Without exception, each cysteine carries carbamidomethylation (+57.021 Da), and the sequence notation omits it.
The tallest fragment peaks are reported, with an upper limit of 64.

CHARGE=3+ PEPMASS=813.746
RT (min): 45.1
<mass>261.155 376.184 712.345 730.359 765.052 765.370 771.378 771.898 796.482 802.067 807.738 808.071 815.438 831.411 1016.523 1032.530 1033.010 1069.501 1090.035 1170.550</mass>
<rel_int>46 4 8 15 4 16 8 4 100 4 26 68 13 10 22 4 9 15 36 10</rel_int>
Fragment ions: 261.155 (y2 +NK); 376.184 (y3 +N(+0.98)); 1069.501 (y10); 1170.550 (y11 +T); 712.345 (y14(2+) +GPV); 730.359 (b6); 831.411 (b7 +T); 1016.523 (b9 +GK); 1032.530 (b20(2+)); 1090.035 (b21(2+) +N(+0.98)); 807.738 (parent-H2O(3+)); 808.071 (parent-NH3(3+))
Leading candidate: SRVCQVTGKGPVTGNNISHAN(+0.98)NK
Conf.: 0.80
Precursor neutral mass: 2438.216 Da

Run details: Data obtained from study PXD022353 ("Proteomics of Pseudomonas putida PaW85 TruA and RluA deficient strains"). The sample is from Pseudomonas putida KT2440. Sample details: strain: PaW85 (KT2440 isogenic); material: whole cells; genotype: wild type; medium: M9 glucose + casamino acids; time: mid-log phase. Protease for the digest: trypsin. MS/MS acquired on LTQ Orbitrap XL.